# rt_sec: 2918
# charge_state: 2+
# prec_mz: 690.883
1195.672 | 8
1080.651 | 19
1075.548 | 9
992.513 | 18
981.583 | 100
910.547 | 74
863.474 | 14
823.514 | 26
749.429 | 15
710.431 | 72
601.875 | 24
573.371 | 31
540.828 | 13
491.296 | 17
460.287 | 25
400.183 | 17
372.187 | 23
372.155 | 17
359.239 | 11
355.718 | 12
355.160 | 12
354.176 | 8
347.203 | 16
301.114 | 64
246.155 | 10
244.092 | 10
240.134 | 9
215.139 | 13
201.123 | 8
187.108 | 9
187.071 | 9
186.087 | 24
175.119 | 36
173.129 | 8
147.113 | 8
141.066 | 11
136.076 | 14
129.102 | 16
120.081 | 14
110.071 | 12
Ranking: {"GGADVASIHLLTAR": "99%"}
PTMs: none | Formula: C59H101N19O19 | Calculated monoisotopic mass: 1379.7521 Da | Share of listed intensity explained: 74% | Cleavages seen: 11 of 13 | Species: Homo sapiens | Residues the ladder does not order: G1-A3
Fragment annotation: 110.071 = H immonium, 173.129 = int SI-CO, 175.119 = y1, 186.087 = b3, 187.071 = int AD, 201.123 = int SI, 215.139 = int LT, 244.092 = int GAD, 246.155 = y2, 301.114 = b4, 347.203 = y3, 372.187 = a5, 400.183 = b5, 460.287 = y4, 491.296 = y9^2, 540.828 = y10^2, 573.371 = y5, 710.431 = y6, 823.514 = y7, 910.547 = y8, 981.583 = y9, 1080.651 = y10, 1195.672 = y11
Likely co-fragmented peptide: EIM(ox)ENYNIALR, charge 2, m/z 691.34; its peaks: 359.239 = y3, 749.429 = y6, 863.474 = y7, 992.513 = y8

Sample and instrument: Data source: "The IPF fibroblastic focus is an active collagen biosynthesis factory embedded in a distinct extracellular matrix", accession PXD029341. The material is from Homo sapiens. Sample conditions: material: lung tissue, laser capture microdissected; clinical group: non-fibrotic control. Proteolysis: trypsin. Tandem mass spectra were obtained on Q Exactive HF by means of HCD fragmentation.